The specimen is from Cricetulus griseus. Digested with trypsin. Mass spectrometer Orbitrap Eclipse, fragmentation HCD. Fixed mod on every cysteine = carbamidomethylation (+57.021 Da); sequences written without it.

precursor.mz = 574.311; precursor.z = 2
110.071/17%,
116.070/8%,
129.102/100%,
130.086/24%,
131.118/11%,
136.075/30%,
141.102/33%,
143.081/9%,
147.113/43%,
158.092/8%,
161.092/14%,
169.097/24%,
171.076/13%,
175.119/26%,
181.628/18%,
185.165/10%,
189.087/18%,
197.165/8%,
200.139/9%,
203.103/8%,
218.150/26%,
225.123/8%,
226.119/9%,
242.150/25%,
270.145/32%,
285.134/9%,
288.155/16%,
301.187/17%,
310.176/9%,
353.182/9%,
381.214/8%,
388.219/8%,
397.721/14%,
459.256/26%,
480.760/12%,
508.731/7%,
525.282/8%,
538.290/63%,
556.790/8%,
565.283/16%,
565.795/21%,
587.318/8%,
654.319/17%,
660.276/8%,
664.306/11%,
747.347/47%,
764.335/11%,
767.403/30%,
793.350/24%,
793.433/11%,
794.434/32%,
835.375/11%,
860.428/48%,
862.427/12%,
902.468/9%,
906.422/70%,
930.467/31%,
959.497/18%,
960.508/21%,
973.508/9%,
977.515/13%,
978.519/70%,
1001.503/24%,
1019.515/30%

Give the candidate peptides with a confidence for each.
VGRPDEIYAK
Confidence in the match: very strong

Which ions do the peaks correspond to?
129.102 is a2 | 147.113 is y1 | 930.467 is b8 | 767.403 is b7 | 136.075 is Y immonium | 218.150 is y2 | 1001.503 is b9 | 130.086 is y1-NH3 | 565.795 is precursor-NH3++ | 654.319 is b6 | 200.139 is y2-H2O | 973.508 is y8-H2O | 902.468 is a8 | 381.214 is y3 | 525.282 is b5